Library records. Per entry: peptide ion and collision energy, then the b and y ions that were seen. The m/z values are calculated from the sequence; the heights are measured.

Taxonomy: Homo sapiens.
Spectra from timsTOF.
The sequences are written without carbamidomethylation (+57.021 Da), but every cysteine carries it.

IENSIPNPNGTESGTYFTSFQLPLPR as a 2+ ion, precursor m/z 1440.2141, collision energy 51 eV
357.177,10000 [b3]  444.209,6909 [b4]  482.309,3496 [y4]  595.393,7236 [y5]  723.451,5283 [y6]  870.520,3008 [y7]

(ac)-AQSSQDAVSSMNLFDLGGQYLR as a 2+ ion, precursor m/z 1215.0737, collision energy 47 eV
416.178,5679 [b4]  451.266,7471 [y3]  544.236,4382 [b5]  579.325,5801 [y4]  636.346,6421 [y5]  659.263,4875 [b6]  693.368,10000 [y6]  730.300,4011 [b7]
806.452,3086 [y7]  829.369,9878 [b8]  916.401,6294 [b9]  921.479,6357 [y8]  1003.433,4136 [b10]  1068.547,4443 [y9]  1181.631,3210 [y10]  1248.516,3518 [b12]
1295.674,2654 [y11]  1361.600,5557 [b13]  1508.669,3457 [b14]  1513.747,2654 [y13]  1600.779,3579 [y14]

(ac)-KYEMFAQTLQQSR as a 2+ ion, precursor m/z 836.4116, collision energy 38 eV
262.151,5435 [y2]  334.176,5435 [b2]  390.210,4094 [y3]  463.219,10000 [b3]  518.268,8584 [y4]  594.259,3857 [b4]  631.352,6851 [y5]  732.400,3464 [y6]
741.328,7246 [b5]  812.365,2756 [b6]  860.458,3623 [y7]  931.496,2047 [y8]  940.423,3938 [b7]  1041.471,2756 [b8]  1078.564,3308 [y9]  1209.604,3857 [y10]
1338.647,4409 [y11]

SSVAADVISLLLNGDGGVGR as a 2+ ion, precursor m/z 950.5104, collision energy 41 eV
232.140,2195 [y2]  274.140,3240 [b3]  331.209,2334 [y3]  345.177,1011 [b4]  388.230,10000 [y4]  416.214,2474 [b5]  445.252,2996 [y5]  531.241,6934 [b6]
560.279,1672 [y6]  617.300,4912 [y7]  630.309,3345 [b7]  731.343,5190 [y8]  743.393,3276 [b8]  830.425,1812 [b9]  844.427,5991 [y9]  943.509,1219 [b10]
957.511,3867 [y10]  1056.594,3416 [b11]  1070.595,3450 [y11]  1157.627,2125 [y12]  1169.678,3623 [b12]  1270.711,1638 [y13]  1283.721,1219 [b13]  1369.780,1324 [y14]
1484.807,2161 [y15]

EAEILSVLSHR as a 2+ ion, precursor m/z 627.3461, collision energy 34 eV
312.178,3379 [y2]  330.130,6177 [b3]  399.210,3157 [y3]  443.214,4133 [b4]  512.294,6978 [y4]  556.298,2311 [b5]  611.362,2178 [y5]  643.330,2134 [b6]
698.394,10000 [y6]  811.478,7202 [y7]  924.562,3157 [y8]  1053.605,2400 [y9]  1124.642,2844 [y10]

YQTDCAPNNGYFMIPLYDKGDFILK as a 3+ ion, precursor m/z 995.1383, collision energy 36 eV
292.129,8760 [b2]  393.177,5034 [b3]  508.204,3503 [b4]  654.864,7954 [y11^2+]  668.234,2408 [b5]  711.406,10000 [y12^2+]  739.272,7007 [b6]  820.493,4453 [y7]
931.992,6133 [y15^2+]  935.520,3870 [y8]  950.367,4526 [b8]  960.502,7446 [y16^2+]  1074.545,6494 [y18^2+]  1098.583,4744 [y9]  1123.072,3140 [y19^2+]  1158.590,6060 [y20^2+]
1296.119,4670 [y22^2+]  1308.720,6426 [y11]  1346.643,4963 [y23^2+]  1419.151,2773 [b24^2+]  1675.688,3140 [b14]